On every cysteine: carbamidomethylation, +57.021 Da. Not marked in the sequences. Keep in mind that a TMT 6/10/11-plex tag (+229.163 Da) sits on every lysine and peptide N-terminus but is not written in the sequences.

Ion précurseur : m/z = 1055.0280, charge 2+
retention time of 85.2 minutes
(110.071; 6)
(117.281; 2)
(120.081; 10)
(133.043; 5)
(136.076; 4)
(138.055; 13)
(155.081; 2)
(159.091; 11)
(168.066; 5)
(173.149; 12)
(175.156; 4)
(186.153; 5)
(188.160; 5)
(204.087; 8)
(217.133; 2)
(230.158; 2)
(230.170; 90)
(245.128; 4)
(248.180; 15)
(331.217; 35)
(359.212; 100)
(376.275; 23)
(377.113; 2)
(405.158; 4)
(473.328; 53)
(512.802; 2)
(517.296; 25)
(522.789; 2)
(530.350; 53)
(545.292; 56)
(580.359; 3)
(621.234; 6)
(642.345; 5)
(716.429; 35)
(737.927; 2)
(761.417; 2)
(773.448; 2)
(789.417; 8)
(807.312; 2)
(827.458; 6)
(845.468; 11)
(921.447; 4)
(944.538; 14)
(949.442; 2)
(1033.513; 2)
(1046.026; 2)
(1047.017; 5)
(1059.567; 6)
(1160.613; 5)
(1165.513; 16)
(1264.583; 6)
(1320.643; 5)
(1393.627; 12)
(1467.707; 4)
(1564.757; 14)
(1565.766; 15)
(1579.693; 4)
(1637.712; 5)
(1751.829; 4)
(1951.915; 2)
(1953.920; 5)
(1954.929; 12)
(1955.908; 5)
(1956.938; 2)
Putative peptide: EWPFCTDVEWGPK
Match probability: 99%
Modifications: only the fixed ones; Chemical formula: C93[13C]8H143N19[15N]2O26S; Theoretical neutral mass: 2108.0443 Da; Precursor mass error: -1.3 ppm; Share of listed intensity explained: 83%; Cleavages seen: 12 of 12; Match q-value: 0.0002
Identified fragments:
120.08 Imm-F
133.04 Imm-C(cam)
155.08 internal GP
159.09 Imm-W
217.13 internal PF-CO
230.17 tag ion
245.13 internal PF
331.22 a(1)
359.21 b(1)
376.28 y(1)
377.11 internal CTD
405.16 internal PFC
473.33 y(2)
517.30 a(2)
530.35 y(3)
545.29 b(2)
621.23 internal PFCTD
642.35 b(3)
716.43 y(4)
761.42 a(4)
789.42 b(4)
827.46 y(5)-H2O
845.47 y(5)
921.45 a(5)
944.54 y(6)
949.44 b(5)
1046.03 p-H2O²⁺
1059.57 y(7)
1160.61 y(8)
1165.51 b(7)
1264.58 b(8)
1320.64 y(9)
1393.63 b(9)
1467.71 y(10)
1564.76 y(11)
1565.77 y(11)+i
1579.69 b(10)

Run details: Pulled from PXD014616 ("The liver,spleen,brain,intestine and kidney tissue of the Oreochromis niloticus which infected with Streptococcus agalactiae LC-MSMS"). Source organism: Oreochromis niloticus niloticus. Recorded for this sample: fraction: 10. Digestion: trypsin. Data were collected with HCD fragmentation on Q Exactive.